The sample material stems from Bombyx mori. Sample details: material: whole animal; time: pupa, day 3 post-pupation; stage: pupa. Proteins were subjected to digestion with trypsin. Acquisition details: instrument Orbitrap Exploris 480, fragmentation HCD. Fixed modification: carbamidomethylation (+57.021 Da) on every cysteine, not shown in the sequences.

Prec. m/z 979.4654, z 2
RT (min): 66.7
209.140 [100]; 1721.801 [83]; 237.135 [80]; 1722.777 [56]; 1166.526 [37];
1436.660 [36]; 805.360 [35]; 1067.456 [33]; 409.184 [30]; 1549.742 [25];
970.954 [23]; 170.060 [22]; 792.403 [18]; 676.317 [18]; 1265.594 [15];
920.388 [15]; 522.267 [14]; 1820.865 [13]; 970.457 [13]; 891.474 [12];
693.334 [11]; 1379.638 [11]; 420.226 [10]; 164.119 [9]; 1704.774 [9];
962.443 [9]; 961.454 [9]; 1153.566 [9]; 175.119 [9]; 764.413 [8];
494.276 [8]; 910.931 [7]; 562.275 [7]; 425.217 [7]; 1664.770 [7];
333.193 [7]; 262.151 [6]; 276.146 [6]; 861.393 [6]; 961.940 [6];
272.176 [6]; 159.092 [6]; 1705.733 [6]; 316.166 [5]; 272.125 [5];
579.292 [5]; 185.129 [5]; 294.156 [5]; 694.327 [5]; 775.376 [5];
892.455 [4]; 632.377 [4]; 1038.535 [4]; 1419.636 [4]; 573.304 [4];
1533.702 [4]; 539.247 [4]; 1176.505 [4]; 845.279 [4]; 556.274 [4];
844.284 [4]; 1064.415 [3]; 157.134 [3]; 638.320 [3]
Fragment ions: 175.119: y1 +R | 262.151: y2 +S | 425.217: y3 +Y | 562.275: y4 +H | 676.317: y5 +N | 805.360: y6 +E | 920.388: y7 +D | 1067.456: y8 +F | 1166.526: y9 +V | 1265.594: y10 +V | 1379.638: y11 +N | 1436.660: y12 +G | 1549.742: y13 +L | 775.376: y13 2+ | 1664.770: y14 +D | 1721.801: y15 +G | 861.393: y15 2+ | 1820.865: y16 +V | 910.931: y16 2+ | 237.135: b2 +HV | 294.156: b3 +G | 409.184: b4 +D | 522.267: b5 +L | 579.292: b6 +G | 693.334: b7 +N | 792.403: b8 +V | 891.474: b9 +V | 1038.535: b10 +F | 1153.566: b11 +D | 1533.702: b14 +ENH | 1419.636: y12-NH3 | 1704.774: y15-NH3 | 276.146: b3-H2O | 209.140: a2 | 494.276: a5 | 970.457: p-H2O 2+ | 970.954: p-NH3 2+ | 272.125: internal-VGD
Leading candidate: HVGDLGNVVFDENHYSR
Probability: 99%
Modifications: none | Explained intensity: 78% | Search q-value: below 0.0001 | Precursor neutral mass: 1956.916 Da | Order not fixed by the main ion series: none